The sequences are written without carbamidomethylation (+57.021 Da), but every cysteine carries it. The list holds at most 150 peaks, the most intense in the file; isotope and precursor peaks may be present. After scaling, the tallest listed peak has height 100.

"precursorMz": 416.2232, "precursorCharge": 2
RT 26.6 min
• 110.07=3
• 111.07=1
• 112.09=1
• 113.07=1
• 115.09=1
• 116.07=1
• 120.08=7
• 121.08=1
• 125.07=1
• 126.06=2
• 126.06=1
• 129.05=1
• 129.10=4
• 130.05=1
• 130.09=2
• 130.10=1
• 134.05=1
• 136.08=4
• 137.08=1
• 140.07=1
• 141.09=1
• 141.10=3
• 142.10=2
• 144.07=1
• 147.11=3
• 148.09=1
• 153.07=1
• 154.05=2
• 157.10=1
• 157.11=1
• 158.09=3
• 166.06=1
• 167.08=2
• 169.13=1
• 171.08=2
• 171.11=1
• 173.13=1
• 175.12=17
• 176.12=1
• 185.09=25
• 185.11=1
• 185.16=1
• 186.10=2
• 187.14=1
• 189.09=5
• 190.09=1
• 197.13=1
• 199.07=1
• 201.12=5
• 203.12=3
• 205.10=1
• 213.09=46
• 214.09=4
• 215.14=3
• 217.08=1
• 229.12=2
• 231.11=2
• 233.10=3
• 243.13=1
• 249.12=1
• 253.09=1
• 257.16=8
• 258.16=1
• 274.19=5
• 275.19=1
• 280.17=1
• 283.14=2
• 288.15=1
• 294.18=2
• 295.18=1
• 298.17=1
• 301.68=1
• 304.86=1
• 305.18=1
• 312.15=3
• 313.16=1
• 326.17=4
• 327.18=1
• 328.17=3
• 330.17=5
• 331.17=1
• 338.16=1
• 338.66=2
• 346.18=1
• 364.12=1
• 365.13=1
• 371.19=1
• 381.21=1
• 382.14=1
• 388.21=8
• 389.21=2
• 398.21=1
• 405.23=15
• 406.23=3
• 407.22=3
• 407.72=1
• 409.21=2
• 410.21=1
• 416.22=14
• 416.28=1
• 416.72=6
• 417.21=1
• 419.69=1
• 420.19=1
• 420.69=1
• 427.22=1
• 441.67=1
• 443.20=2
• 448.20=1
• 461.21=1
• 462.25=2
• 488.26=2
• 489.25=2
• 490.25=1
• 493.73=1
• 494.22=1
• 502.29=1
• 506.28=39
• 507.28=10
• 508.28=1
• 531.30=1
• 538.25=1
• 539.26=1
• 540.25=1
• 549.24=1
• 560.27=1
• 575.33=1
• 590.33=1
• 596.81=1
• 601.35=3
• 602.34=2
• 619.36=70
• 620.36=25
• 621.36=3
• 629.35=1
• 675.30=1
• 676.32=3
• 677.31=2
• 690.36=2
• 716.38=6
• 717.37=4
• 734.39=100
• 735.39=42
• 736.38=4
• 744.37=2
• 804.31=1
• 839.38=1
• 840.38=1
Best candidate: PDLTMVR
Match confidence: very high, 99%
Mods: none
Molecular formula: C35H62N10O11S
Theoretical neutral mass: 830.4320 Da
Precursor error: -0.2 ppm
Share of listed intensity explained: 78%
Bond coverage: 6 of 6
Source protein: Gigaxonin (GAN, Q9H2C0)
Protein's organism: Homo sapiens
Precursor neutral mass: 830.432 Da
Residues the ladder does not order: none
Ion assignments:
ion	m/z
y_1	175.12
y_2	274.19
y_3	405.23
y_4	506.28
y_5	619.36
y_6	734.39
b_2	213.09
b_3	326.17
b_4	427.22
y_1-H2O	157.11
y_1-NH3	158.09
y_2-NH3	257.16
y_4-H2O	488.26
y_4-NH3	489.25
y_5-H2O	601.35
y_6-H2O	716.38
b_4-H2O	409.21
b_5-H2O	540.25
a_2	185.09
a_3	298.17
p-H2O^2	407.22
int(LT-CO)	187.14
int(LT-H2O)	197.13
int(DL-CO)	201.12
int(MV-CO)	203.12
int(TM-CO)	205.10
int(LT)	215.14
int(DL)	229.12
int(MV)	231.11
int(TM)	233.10
int(DLT-H2O)	312.15
int(LTM-H2O)	328.17
int(DLT)	330.17
int(LTM)	346.18
int(DLTM)	461.21
imm R-NH3	112.09
y_1 13C	176.12
a_2 13C	186.10
b_2 13C	214.09
y_2-NH3 13C	258.16
y_2 13C	275.19
int(DLT-H2O) 13C	313.16
b_3 13C	327.18
int(DLT) 13C	331.17
y_3 13C	406.23
p-H2O^2 13C	407.72
b_4-H2O 13C	410.21
y_4-NH3 13C	490.25
y_4 13C	507.28
y_4 13C2	508.28
y_5 13C	620.36
y_5 13C2	621.36
y_6 13C	735.39

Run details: Species sampled: Homo sapiens. Ions fragmented via HCD.